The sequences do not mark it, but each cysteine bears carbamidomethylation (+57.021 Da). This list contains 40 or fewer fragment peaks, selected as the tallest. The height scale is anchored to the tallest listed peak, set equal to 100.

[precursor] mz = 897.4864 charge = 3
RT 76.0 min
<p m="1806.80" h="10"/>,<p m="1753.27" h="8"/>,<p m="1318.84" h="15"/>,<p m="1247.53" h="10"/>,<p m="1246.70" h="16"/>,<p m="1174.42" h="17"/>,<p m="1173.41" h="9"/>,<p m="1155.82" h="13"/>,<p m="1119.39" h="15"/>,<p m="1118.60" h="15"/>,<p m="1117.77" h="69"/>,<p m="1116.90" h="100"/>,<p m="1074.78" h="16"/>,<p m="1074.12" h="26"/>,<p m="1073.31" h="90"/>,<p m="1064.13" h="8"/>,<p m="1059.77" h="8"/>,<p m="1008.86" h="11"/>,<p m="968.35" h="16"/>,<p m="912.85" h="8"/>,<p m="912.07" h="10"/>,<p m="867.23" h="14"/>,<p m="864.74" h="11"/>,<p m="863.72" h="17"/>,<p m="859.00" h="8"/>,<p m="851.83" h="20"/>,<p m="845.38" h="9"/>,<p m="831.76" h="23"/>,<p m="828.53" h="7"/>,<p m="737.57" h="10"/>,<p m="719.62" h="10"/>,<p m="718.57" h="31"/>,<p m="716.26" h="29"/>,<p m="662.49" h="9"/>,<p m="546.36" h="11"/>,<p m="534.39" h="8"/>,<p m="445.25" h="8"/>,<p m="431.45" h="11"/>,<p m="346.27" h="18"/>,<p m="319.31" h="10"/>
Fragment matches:
| m/z | ion |
|---|---|
| 319.31 | y3 +SGR |
| 718.57 | y7 |
| 1117.77 | y11 |
| 968.35 | y19++ |
| 1073.31 | y21++ +PL |
| 1116.90 | y22++ +S |
| 1173.41 | y23++ +I |
| 1246.70 | y24++ +F |
| 346.27 | b3 +TPF |
| 546.36 | b5 +IS |
| 1155.82 | b11 |
| 1064.13 | y21-H2O++ |
| 431.45 | a4 |
| 831.76 | y8 or y24+++ |
| 719.62 | y7 iso1 |
| 1118.60 | y11 iso1 |
Peptide call: TPFISPLLASQSMSIGTQIGTLKSGR
Estimated probability: 90%
PTMs: none
Elemental formula: C118H200N32O37S
Bonds covered: 9 of 25
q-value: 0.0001

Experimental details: Organism: Sus scrofa domesticus. Conditions of this sample: strain: Pietrain; material: epididymal spermatozoa; health: mature fertile; fraction: gel band 14; extract: SDS extraction, SDS-PAGE in-gel tryptic digest. Protease for the digest: trypsin. The instrument in this experiment was LTQ Orbitrap Velos; ions were fragmented by CID. Fragment masses are of low resolution, good to about 0.5 m/z.